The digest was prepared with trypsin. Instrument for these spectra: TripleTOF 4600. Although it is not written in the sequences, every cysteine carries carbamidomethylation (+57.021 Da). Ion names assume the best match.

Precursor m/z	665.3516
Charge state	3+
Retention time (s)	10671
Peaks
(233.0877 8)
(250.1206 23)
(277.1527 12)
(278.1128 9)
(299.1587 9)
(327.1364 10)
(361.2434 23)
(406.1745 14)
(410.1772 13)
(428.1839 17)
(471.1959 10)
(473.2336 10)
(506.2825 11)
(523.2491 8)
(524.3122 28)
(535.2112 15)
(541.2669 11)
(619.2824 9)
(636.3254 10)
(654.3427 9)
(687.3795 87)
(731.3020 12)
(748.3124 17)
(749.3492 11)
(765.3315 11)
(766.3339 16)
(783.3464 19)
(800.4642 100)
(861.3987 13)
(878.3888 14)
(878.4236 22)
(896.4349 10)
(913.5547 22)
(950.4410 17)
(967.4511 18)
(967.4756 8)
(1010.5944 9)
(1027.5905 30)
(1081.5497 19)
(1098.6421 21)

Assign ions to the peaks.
{"y6": 800.4642, "y5": 687.3795, "y8": 1027.5905, "y4": 524.3122, "a2": 250.1206, "y3": 361.2434, "y7": 913.5547, "y9": 1098.6421, "b6": 783.3464, "b8": 967.4511, "int YYT": 428.1839, "b8-NH3": 950.4410, "b4": 535.2112, "b3": 406.1745, "b7-H2O": 878.3888, "int YYT-H2O": 410.1772, "int IYYT": 541.2669, "b6-H2O": 765.3315, "int YY": 327.1364, "b7": 896.4349, "b2": 278.1128}

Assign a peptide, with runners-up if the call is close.
  NYQEFTLANIIYYTLK (confidence 0.99)